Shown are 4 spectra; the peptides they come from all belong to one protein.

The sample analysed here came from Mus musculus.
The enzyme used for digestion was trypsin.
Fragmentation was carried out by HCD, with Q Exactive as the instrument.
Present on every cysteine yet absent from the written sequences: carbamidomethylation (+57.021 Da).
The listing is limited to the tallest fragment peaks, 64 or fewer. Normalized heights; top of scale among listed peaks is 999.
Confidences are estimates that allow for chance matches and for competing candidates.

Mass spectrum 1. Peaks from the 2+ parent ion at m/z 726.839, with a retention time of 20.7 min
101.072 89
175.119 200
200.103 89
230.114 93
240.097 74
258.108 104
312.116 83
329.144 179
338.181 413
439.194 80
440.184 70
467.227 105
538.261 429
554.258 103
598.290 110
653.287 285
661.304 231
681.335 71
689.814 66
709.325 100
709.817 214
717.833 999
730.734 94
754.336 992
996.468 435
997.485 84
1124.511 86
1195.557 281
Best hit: QEAQK(gg)TDAEYR
Probability correct: 0.99
Marked peaks: 101.072 a1+, 175.119 y1+, 200.103 AQ internal, 230.114 a2+, 240.097 b2-H2O+, 258.108 b2+, 312.116 b3-NH3+, 329.144 b3+, 338.181 y2+, 439.194 b4-H2O+, 440.184 b4-NH3+, 467.227 y3+, 538.261 y4+, 554.258 y8-NH3++, 598.290 y9++, 653.287 y5+, 681.335 b5-H2O+, 717.833 parent-H2O++, 754.336 y6+, 996.468 y7+, 1124.511 y8+, 1195.557 y9+

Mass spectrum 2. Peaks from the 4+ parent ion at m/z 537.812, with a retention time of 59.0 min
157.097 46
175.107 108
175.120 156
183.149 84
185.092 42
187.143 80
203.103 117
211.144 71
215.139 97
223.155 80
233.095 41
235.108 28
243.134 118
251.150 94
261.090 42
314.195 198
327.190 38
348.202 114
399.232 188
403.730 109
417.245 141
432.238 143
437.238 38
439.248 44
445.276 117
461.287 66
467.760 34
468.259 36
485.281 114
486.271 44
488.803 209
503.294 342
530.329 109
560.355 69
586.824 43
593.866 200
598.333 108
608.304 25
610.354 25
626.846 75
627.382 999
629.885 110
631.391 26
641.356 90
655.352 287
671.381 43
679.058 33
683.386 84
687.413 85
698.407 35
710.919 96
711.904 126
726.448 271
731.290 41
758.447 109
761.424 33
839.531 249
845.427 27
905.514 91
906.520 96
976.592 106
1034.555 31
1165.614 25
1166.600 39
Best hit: RLESK(gg)YAPLHLVPLIER
Probability correct: 0.99
Marked peaks: 175.120 y1+, 183.149 PL-CO internal, 211.144 PL internal, 215.139 LE-CO internal, 223.155 LH-CO internal, 235.108 YA internal, 243.134 LE internal, 251.150 LH internal, 314.195 y5++, 348.202 PLH internal, 399.232 b3+, 417.245 y3+, 437.238 b10+++, 461.287 PLHL internal, 468.259 b4-H2O+, 486.271 b4+, 488.803 y8++, 530.329 y4+, 560.355 PLHLV internal, 586.824 b9++, 593.866 y10++, 610.354 y5-NH3+, 627.382 y5+, 655.352 b10++, 710.919 y12++, 711.904 b11++, 726.448 y6+, 761.424 b12++, 839.531 y7+, 976.592 y8+

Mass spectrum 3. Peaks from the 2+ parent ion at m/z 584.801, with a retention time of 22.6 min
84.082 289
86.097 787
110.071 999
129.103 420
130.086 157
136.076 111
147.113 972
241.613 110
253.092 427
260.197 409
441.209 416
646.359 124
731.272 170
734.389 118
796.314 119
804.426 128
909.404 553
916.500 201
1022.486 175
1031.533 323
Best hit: HDGK(gg)DEIIK
Probability correct: 0.99
Marked peaks: 84.082 K-NH3 immonium, 86.097 L/I immonium, 110.071 H immonium, 129.103 y1-H2O+, 130.086 y1-NH3+, 147.113 y1+, 253.092 b2+, 260.197 y2+, 796.314 b6+, 909.404 b7+, 916.500 y7+, 1022.486 b8+, 1031.533 y8+

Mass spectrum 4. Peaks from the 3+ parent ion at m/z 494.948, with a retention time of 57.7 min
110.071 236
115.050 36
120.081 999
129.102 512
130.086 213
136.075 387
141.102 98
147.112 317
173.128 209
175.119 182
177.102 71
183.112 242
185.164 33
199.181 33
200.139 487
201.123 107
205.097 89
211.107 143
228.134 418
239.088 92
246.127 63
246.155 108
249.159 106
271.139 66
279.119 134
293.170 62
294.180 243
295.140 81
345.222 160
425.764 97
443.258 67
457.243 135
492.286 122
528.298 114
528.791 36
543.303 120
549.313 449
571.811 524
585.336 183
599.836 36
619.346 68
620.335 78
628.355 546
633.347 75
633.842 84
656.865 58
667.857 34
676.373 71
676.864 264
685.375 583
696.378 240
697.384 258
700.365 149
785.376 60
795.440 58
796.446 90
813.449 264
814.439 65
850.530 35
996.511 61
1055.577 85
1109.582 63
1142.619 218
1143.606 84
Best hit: INLSK(gg)IDKYFK
Probability correct: 0.99
Marked peaks: 120.081 F immonium, 129.102 y1-H2O+, 130.086 y1-NH3+, 136.075 Y immonium, 147.112 y1+, 173.128 LS-CO internal, 183.112 LS-H2O internal, 200.139 a2+, 201.123 LS internal, 211.107 b2-NH3+, 228.134 b2+, 293.170 y4++, 294.180 y2+, 443.258 LSK(gg) internal, 457.243 y3+, 528.298 y7++, 571.811 y8++, 585.336 y4+, 619.346 y9-H2O++, 628.355 y9++, 676.373 y10-H2O++, 676.864 y10-NH3++, 685.375 y10++, 700.365 y5+, 795.440 y6-H2O+, 813.449 y6+, 1055.577 y7+, 1142.619 y8+

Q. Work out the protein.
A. Cytoplasmic FMR1-interacting protein 1 (Cyfip1, Q7TMB8).

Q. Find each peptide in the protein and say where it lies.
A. INLSKIDKYFK (290-300), QEAQKTDAEYR (378-388), RLESKYAPLHLVPLIER (1049-1065), HDGKDEIIK (1189-1197).

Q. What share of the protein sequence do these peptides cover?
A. Out of 1253 residues, 48; that is 4%.